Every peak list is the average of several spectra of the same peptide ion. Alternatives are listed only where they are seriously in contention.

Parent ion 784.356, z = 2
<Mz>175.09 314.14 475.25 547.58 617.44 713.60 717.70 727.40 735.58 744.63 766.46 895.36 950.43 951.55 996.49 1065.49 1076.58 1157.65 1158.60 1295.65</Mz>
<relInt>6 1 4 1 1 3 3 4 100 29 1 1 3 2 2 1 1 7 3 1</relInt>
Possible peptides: {"RSS(ph)GPQSGGVTPMAR": "30%", "RS(ph)SGPQSGGVTPMAR": "20%", "RSSGPQSGGVT(ph)PMAR": "20%", "RSSGPQS(ph)GGVTPMAR": "15%"}
Ions assigned under the best match:
m/z 735.58: prec-H3PO4 2+
m/z 1157.65: y12
m/z 175.09: y1
m/z 1158.60: y12 isotope
m/z 713.60: y7-H2O
m/z 996.49: b11-H3PO4
m/z 1295.65: b14-H3PO4
m/z 895.36: b10-H3PO4

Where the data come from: The sample is from Zea mays. Which fragmentation method? HCD. Fragment m/z values are accurate only to about 0.5.